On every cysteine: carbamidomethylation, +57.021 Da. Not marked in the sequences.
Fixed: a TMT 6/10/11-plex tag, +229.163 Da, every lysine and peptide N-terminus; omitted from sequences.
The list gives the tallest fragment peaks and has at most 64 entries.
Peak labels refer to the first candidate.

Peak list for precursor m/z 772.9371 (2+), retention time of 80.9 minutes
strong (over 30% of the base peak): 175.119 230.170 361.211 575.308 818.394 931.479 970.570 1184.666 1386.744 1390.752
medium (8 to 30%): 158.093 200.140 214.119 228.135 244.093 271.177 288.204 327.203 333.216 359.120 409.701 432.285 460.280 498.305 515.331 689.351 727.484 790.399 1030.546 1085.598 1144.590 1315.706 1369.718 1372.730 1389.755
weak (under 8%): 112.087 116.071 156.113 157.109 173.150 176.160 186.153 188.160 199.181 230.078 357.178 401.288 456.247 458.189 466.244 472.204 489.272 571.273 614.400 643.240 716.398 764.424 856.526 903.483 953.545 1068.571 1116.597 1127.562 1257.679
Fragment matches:
112.087  Imm-R-NH3
157.109  y1-H2O
158.093  y1-NH3
175.119  y1
200.140  internal NI-CO
214.119  internal VN
228.135  internal NI
230.078  internal DN
230.170  cleaved tag
244.093  internal NE
271.177  y2-NH3
288.204  y2
327.203  internal IVN
333.216  a1
357.178  internal NEI
359.120  internal DNE
361.211  b1
401.288  y3
432.285  a2
456.247  internal NEIV
458.189  internal VDNE
460.280  b2
472.204  internal DNEI
498.305  y4-NH3
515.331  y4
575.308  b3
614.400  y5
689.351  b4
727.484  y6
764.424  prec-NH3^2
790.399  a5
818.394  b5
856.526  y7
903.483  a6
931.479  b6
953.545  y8-NH3
970.570  y8
1030.546  b7
1068.571  y9-NH3
1085.598  y9
1116.597  a8
1127.562  b8-NH3
1144.590  b8
1184.666  y10
1257.679  b9
Best match: MVDNEIVNILR
Match confidence: 99%
Other possibilities: none close
Mods: only the fixed ones
Chemical formula: C64[13C]4H118N17[15N]O20S
Precursor error: +0.1 ppm
Intensity explained: 78%
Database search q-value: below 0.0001
Observed mass: 1543.860 Da
Order not fixed by the main ion series: none

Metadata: Organism(s): Drosophila melanogaster. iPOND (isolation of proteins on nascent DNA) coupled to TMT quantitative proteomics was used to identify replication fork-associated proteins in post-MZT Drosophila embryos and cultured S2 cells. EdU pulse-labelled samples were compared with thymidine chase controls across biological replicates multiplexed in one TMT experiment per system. Sample details: extract: iPOND streptavidin pull-down of EdU-labelled nascent chromatin; multiplexed conditions: EdU pulse and thymidine chase replicates. Proteins were proteolysed with trypsin. Fragmentation = HCD.